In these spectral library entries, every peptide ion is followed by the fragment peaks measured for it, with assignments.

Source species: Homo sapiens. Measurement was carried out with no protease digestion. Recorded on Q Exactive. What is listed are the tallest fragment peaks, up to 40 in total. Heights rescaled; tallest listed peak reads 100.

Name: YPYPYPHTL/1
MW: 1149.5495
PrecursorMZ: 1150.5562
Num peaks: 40
168.065 2
204.087 6
235.119 4
366.138 4
424.185 3 b3
449.252 5 y4-H2O
467.261 26 y4
495.234 3 internal PYPH
521.237 3 b4
633.334 17
656.305 4 a5
684.303 11 b5
690.377 5
709.372 2 y6-H2O
727.377 44 y6
791.414 3
872.417 2 y7-H2O
890.438 18 y7
893.405 3
918.414 6 b7
920.465 4
987.487 6 y8
1001.446 3 b8-H2O
1019.454 5 b8
1036.699 3
1037.477 3
1041.466 3
1043.571 45
1046.569 3
1051.565 29
1053.559 4
1055.573 3
1056.080 3
1058.495 100
1082.465 3
1083.453 4
1086.675 4
1102.583 10
1107.411 3
1132.543 21 prec-H2O
How sure: 99%

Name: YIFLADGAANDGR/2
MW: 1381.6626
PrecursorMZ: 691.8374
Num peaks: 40
120.079 29 F immonium
129.102 20
132.102 9
136.075 32 Y immonium
141.102 4
157.097 6
185.093 5
232.141 13 y2
233.164 16 internal IF-CO
243.133 3
243.469 4
249.160 52 a2
254.161 6
261.160 15 internal IF
272.581 4
277.154 46 b2
379.201 7
424.223 20 b3
461.210 4 y4
532.247 11 y5
563.849 5
568.311 6
603.297 9
624.800 5
660.305 58 y7
666.364 5
756.432 20
773.394 8
775.335 51 y8
828.370 8 y9-H2O
846.366 100 y9
917.437 9
918.427 6
919.493 8
959.458 56 y10
1064.521 10
1106.516 80 y11
1129.227 6
1181.701 74
1284.657 16
How sure: 99%

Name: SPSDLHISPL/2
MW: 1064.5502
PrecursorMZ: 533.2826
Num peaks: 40
120.078 14
132.102 14 y1
157.097 31 a2
183.149 12
185.092 32 b2
211.144 11 y2-H2O
219.133 10
229.155 100 y2
316.186 14 y3
319.112 9
385.231 21
419.743 8
453.209 10 internal SDLH
477.277 12
504.172 25
513.288 9
543.299 38
550.259 9 internal PSDLH
566.286 16
585.372 10
609.299 9 a6
619.284 9 b6-H2O
635.313 7
637.292 23 b6
653.325 18
663.344 11 internal PSDLHI
732.364 9 b7-H2O
750.378 49 b7
769.457 55
805.396 9
807.401 10
819.398 22 b8-H2O
837.411 35 b8
847.431 15
856.501 37
881.472 19 y8
953.427 35
953.549 9
978.525 16 y9
1064.624 62
How sure: 99%

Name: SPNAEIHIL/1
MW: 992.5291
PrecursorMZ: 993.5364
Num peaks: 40
223.155 1 internal IH-CO
251.150 9 internal IH
364.234 4 y3-H2O
370.172 2 b4
380.191 1 internal EIH
382.244 28 y3
412.182 1 internal PNAE
471.220 1 a5
481.203 2 b5-H2O
493.278 1 internal EIHI
495.328 10 y4
499.214 15 b5
525.266 2 internal PNAEI
564.313 1
565.272 2
567.276 1
584.302 6 a6
594.287 4 b6-H2O
595.275 3 b6-NH3
612.298 23 b6
624.371 3 y5
662.318 1
678.357 3
695.407 6 y6
704.338 1
721.363 16 a7
731.346 11 b7-H2O
749.357 66 b7
775.408 1
792.429 1 y7-NH3
809.450 7 y7
817.422 1
834.446 14 a8
844.431 5 b8-H2O
845.422 3
862.440 100 b8
880.450 1
906.506 1 y8
958.498 2
975.524 21 prec-H2O
How sure: 99%